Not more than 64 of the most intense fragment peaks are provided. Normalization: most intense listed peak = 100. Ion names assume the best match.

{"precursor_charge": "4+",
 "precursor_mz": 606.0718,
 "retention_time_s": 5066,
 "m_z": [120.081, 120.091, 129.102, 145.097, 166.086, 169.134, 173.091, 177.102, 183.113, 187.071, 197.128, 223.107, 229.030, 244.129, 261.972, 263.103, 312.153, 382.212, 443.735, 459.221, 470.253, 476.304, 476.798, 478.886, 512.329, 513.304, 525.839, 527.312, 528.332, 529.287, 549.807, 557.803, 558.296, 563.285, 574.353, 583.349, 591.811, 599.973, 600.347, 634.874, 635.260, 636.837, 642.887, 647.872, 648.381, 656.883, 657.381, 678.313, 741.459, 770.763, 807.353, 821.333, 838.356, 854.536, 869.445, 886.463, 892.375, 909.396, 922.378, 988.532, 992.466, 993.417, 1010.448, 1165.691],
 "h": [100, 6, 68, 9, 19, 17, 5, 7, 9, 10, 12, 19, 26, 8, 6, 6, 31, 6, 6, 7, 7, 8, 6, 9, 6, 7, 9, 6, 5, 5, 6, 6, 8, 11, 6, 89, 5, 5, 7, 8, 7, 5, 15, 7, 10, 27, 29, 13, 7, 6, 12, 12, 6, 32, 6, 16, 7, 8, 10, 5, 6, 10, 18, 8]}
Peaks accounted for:
120.08	F immonium
583.35	b11^2+
854.54	b8
312.15	internal PVD
657.38	b12^2+ M+1
656.88	b12^2+
1010.45	y9
169.13	internal PV-CO
821.33	y7-NH3
197.13	internal PV
648.38	b12-NH3^2+
993.42	y9-NH3
187.07	y2-NH3
145.10	internal TA-CO
525.84	b10^2+
909.40	y8
1165.69	b11
476.30	b9^2+
244.13	internal DK
459.22	internal PVDF
741.46	b7
892.38	y8-NH3
647.87	b12-H2O^2+
838.36	y7
382.21	b4-NH3
263.10	internal DF
574.35	b11-H2O^2+
173.09	internal TA
Top hit: KNGVKITLPVDFVTADKFDENA (confidence 0.90)
Chemical formula: C109H173N27O35
Calculated mass: 2420.2587 Da
Error: -0.3 ppm
Share of listed intensity explained: 57%
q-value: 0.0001
Source protein: Phosphoglycerate kinase 1 (PGK1, P00558)
Location: 275-296
Observed mass: 2420.258 Da

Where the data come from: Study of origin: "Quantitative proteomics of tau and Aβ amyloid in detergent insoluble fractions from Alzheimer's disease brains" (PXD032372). Source organism: Homo sapiens. The proteins were cleaved with Lys-N. The mass spectrometer used was Orbitrap Eclipse, with HCD as the fragmentation method.